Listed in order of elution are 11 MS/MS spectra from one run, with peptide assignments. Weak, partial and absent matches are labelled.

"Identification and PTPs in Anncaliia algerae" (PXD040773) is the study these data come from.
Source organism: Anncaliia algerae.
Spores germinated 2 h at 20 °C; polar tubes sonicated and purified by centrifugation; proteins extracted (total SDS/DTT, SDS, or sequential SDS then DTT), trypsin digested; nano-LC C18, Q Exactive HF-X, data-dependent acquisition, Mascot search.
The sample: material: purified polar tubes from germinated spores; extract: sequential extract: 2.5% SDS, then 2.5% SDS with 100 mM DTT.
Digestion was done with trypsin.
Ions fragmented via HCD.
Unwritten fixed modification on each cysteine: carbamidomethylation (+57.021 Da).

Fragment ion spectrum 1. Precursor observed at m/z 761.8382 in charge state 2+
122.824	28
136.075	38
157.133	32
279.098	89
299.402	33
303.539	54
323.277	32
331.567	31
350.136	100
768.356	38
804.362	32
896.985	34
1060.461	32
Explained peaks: 768.356 (y6) | 1060.461 (y8 +EY) | 279.098 (b2 +YD) | 350.136 (b3 +A) | 136.075 (immonium Y)
ID: YDAIEYTNNEYK
Confidence in the match: very likely
PTMs: none
Theoretical neutral mass: 1521.6624 Da
Precursor mass error: -0.3 ppm
Order taken from the database: Y1-D2, E5-Y6, T7-K12

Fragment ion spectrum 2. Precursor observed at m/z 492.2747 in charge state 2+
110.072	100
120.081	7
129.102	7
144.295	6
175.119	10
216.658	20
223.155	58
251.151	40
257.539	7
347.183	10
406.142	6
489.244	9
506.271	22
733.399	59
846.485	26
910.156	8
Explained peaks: 175.119 (y1 +R) | 506.271 (y4 +PFS) | 733.399 (y6 +NL) | 846.485 (y7 +L) | 251.151 (b2 +HL) | 489.244 (y4-NH3) | 347.183 (b3-H2O) | 223.155 (a2) | 110.072 (immonium H) | 120.081 (immonium F)
ID: HLNLPFSR
Confidence in the match: near certain
PTMs: none
Theoretical neutral mass: 982.5348 Da
Precursor mass error: -0.0 ppm
Order taken from the database: N3-L4, P5-S7

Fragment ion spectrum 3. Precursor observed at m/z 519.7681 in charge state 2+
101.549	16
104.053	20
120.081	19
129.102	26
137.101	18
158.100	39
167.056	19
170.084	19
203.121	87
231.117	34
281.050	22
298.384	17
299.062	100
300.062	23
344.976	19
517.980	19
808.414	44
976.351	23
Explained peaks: 808.414 (y7) | 231.117 (b2 +MV) | 129.102 (y1-H2O) | 203.121 (a2) | 104.053 (immonium M) | 120.081 (immonium F)
ID: MVLFENTGK
Confidence in the match: toss-up

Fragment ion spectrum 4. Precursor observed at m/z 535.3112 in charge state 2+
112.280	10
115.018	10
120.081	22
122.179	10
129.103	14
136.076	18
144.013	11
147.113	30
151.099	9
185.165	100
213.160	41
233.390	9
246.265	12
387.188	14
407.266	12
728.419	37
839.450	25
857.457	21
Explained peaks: 147.113 (y1 +K) | 728.419 (y6) | 857.457 (y7 +E) | 213.160 (b2 +IV) | 129.103 (y1-H2O) | 387.188 (y3-H2O) | 839.450 (y7-H2O) | 185.165 (a2)
ID: IVEPLLEEK
Confidence in the match: very likely
PTMs: none
Theoretical neutral mass: 1068.6067 Da
Precursor mass error: +1.1 ppm
Order taken from the database: I1-V2, P4-E8

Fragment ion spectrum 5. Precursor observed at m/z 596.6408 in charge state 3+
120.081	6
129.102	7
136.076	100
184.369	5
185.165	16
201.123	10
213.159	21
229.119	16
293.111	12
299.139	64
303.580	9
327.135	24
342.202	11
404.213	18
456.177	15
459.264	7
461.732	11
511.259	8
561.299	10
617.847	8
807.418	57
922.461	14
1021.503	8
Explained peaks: 459.264 (y4) | 807.418 (y7 +PNH) | 404.213 (y7^2) | 922.461 (y8 +D) | 461.732 (y8^2) | 1021.503 (y9 +V) | 511.259 (y9^2) | 327.135 (b2 +YY) | 456.177 (b3 +E) | 299.139 (a2) | 185.165 (int. VI-CO) | 201.123 (int. EV-CO) | 213.159 (int. VI) | 229.119 (int. EV) | 293.111 (int. YE) | 342.202 (int. EVI) | 136.076 (immonium Y)
ID: YYEVIVVDPNHNGIR
Confidence in the match: very likely
PTMs: none
Theoretical neutral mass: 1786.9002 Da
Precursor mass error: +0.2 ppm
Order taken from the database: V4-V6, P9-H11, N12-R15

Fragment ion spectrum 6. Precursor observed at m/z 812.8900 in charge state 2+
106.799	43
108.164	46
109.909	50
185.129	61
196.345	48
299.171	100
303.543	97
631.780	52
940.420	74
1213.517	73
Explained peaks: 940.420 (y9) | 1213.517 (y12 +SAD) | 185.129 (b2 +AL) | 299.171 (b3 +N)
ID: ALNISADGSLCAYGGR
Confidence in the match: very likely
PTMs: only the fixed ones
Theoretical neutral mass: 1623.7675 Da
Precursor mass error: -1.3 ppm
Order taken from the database: A1-L2, S5-D7, G8-R16

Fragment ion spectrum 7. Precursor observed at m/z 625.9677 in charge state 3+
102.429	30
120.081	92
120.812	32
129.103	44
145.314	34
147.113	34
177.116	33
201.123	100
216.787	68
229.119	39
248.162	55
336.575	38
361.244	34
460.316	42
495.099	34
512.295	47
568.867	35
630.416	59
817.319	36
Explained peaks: 147.113 (y1 +K) | 248.162 (y2 +T) | 361.244 (y3 +I) | 460.316 (y4 +V) | 630.416 (y6 +AV) | 817.319 (b7) | 129.103 (y1-H2O) | 120.081 (immonium F)
ID: DGSHICFEDNAAVVITK
Confidence in the match: very likely
PTMs: only the fixed ones
Theoretical neutral mass: 1874.8833 Da
Precursor mass error: -1.1 ppm
Order taken from the database: D1-F7, E8-A11, A12-V13

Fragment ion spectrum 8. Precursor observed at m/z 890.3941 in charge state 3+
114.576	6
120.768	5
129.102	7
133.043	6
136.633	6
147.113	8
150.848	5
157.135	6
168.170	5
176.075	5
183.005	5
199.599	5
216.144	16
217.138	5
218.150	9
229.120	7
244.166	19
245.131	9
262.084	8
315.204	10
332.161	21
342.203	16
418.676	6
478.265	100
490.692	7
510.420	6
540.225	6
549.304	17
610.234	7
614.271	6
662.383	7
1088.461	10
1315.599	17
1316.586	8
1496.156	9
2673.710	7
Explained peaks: 147.113 (y1 +K) | 244.166 (y2 +P) | 315.204 (y3 +A) | 1088.461 (y9) | 1315.599 (y12 +GGL) | 262.084 (b2 +TC) | 610.234 (b6) | 129.102 (y1-H2O) | 133.043 (immonium C(cam))
ID: TCGAGYTAECVAIGGLEEQEEEAPK
Confidence in the match: very likely
PTMs: only the fixed ones
Theoretical neutral mass: 2668.1633 Da
Precursor mass error: -1.0 ppm
Order taken from the database: T1-C2, G3-Y6, T7-I13, G14-L16, E17-E22

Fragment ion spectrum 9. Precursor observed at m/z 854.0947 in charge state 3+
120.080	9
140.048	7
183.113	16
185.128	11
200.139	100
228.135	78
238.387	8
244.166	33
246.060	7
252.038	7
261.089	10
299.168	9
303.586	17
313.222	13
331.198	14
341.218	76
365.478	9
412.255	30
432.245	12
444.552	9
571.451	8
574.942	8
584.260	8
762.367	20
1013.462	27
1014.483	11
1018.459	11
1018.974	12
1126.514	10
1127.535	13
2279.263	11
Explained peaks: 244.166 (y2 +PK) | 331.198 (y3 +S) | 432.245 (y4 +T) | 762.367 (y8) | 1013.462 (y10 +NH) | 228.135 (b2 +NL) | 341.218 (b3 +L) | 412.255 (b4 +A) | 200.139 (a2) | 313.222 (a3) | 185.128 (int. LA) | 120.080 (immonium F)
ID: NLLALTESLFM(+15.99)NAINHGGSETSPK
Confidence in the match: very likely
PTMs: oxidation on M11
Theoretical neutral mass: 2559.2639 Da
Precursor mass error: -0.6 ppm
Order taken from the database: N1-L2, L5-I14, N15-H16, G17-E20, P23-K24

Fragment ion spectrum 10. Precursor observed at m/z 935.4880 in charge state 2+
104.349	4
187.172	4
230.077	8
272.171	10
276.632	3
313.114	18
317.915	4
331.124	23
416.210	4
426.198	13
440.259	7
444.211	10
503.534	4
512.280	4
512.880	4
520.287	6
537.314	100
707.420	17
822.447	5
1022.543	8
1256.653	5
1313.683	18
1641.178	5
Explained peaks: 272.171 (y2 +PR) | 440.259 (y4 +PA) | 537.314 (y5 +P) | 707.420 (y7 +GI) | 822.447 (y8 +D) | 1256.653 (y12) | 1313.683 (y13 +G) | 230.077 (b2 +DN) | 331.124 (b3 +T) | 444.211 (b4 +L) | 520.287 (y5-NH3) | 313.114 (b3-H2O) | 426.198 (b4-H2O) | 416.210 (a4)
ID: DNTLLGSFSLDGIPPAPR
Confidence in the match: near certain
PTMs: none
Theoretical neutral mass: 1868.9632 Da
Precursor mass error: -1.0 ppm
Order taken from the database: D1-N2, S7-L10, G12-I13, P15-A16, P17-R18

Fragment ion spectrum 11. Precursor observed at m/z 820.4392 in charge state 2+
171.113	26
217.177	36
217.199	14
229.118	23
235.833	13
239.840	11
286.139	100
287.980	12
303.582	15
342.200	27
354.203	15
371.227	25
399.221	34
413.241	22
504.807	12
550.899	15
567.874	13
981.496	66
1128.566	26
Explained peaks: 981.496 (y9) | 1128.566 (y10 +F) | 171.113 (b2 +AV) | 286.139 (b3 +D) | 399.221 (b4 +L) | 371.227 (a4) | 229.118 (int. DL) | 342.200 (int. DLL)
ID: AVDLLFPGDFASFIK
Confidence in the match: very likely
PTMs: none
Theoretical neutral mass: 1638.8657 Da
Precursor mass error: -1.2 ppm
Order taken from the database: A1-V2, P7-K15